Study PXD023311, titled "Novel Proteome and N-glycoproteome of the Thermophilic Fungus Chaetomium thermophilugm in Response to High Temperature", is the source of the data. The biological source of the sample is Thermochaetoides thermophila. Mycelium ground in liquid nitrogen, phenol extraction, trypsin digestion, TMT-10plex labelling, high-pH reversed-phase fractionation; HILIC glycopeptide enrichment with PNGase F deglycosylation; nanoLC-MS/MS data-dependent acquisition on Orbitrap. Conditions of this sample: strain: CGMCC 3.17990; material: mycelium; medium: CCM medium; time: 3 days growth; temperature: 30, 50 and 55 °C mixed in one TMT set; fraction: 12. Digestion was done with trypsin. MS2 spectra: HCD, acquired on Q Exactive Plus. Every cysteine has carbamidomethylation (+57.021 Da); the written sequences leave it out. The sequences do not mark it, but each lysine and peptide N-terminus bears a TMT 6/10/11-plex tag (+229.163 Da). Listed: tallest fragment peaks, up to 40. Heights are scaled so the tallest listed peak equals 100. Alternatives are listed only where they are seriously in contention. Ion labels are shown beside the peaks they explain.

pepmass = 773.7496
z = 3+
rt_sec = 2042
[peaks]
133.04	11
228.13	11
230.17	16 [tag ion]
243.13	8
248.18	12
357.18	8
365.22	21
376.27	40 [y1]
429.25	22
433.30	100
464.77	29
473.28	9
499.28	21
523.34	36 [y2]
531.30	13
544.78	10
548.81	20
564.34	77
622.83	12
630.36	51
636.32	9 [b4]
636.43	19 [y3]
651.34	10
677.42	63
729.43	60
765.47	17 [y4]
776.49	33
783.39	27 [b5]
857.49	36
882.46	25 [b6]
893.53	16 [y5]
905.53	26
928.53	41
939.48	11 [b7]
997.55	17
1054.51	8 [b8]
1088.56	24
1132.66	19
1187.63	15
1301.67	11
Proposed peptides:
#1 MSSTFVGN(deam)STAIQELFK (0.90)
#2 MSSTFVGNSTAIQELFK as its M+1 isotope (0.10)
PTMs: deamidation on N8
Theoretical neutral mass: 2318.2234 Da
Error: +1.5 ppm
Explained intensity: 22%
Bond coverage: 10 of 16
Protein match: Tubulin beta chain (CTHT_0041050, G0SA54)
Location: 363-379
Organism: Chaetomium thermophilum
Order taken from the database: M1-T4, S9-I12